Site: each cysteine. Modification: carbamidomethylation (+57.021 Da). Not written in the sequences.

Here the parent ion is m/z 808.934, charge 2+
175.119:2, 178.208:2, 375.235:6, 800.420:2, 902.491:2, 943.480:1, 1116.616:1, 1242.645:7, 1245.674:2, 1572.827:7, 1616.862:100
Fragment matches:
175.119  y1
375.235  y3
902.491  y8
1116.616  y10
1245.674  y11
943.480  b8
1242.645  b11
800.420  p-NH3^2
1616.862  p
Possible identities:
  TNRETIVEIADSIR 0.90
Modified residues: none
Molecular formula: C67H117N21O25
Monoisotopic mass: 1615.8529 Da
Share of listed intensity explained: 94%
Cleavages seen: 6 of 13
Measured neutral mass: 1615.853 Da

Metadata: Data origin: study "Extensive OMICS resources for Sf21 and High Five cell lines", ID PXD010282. Organisms in this study: Spodoptera frugiperda and Trichoplusia ni. The sample: strain: High Five; material: cells; extract: tryptic peptides, high pH reversed-phase prefractionated; method: MaxQuant Andromeda peak list, HCD FTMS. For digestion, trypsin was used. Multiply charged fragments may be listed at their singly charged m/z, since the data were charge-deconvoluted.